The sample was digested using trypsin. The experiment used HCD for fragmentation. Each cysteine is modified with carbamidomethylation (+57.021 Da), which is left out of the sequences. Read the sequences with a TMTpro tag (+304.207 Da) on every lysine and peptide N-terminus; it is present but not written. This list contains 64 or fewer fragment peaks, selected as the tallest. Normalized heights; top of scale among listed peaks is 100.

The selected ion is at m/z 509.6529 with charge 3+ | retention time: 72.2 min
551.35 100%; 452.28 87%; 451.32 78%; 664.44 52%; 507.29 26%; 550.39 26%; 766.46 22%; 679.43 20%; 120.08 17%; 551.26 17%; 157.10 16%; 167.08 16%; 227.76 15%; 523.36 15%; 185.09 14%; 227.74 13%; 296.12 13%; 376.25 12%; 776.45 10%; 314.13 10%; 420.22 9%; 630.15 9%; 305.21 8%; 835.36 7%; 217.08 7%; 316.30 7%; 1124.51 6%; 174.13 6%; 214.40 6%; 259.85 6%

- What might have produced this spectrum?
  FVIPSEVK, firm

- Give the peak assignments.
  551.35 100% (b2); 452.28 87% (b1); 451.32 78% (y1); 664.44 52% (b3); 507.29 26% (?); 550.39 26% (y2); 766.46 22% (y4); 679.43 20% (y3); 120.08 17% (Imm-F); 551.26 17% (?); 157.10 16% (PS-CO internal); 167.08 16% (PS-H2O internal); 227.76 15% (?); 523.36 15% (a2); 185.09 14% (PS internal); 227.74 13% (?); 296.12 13% (PSE-H2O internal); 376.25 12% (?); 776.45 10% (?); 314.13 10% (PSE internal); 420.22 9% (?); 630.15 9% (?); 305.21 8% (intact tag); 835.36 7% (?); 217.08 7% (SE internal); 316.30 7% (?); 1124.51 6% (?); 174.13 6% (?); 214.40 6% (?); 259.85 6% (?)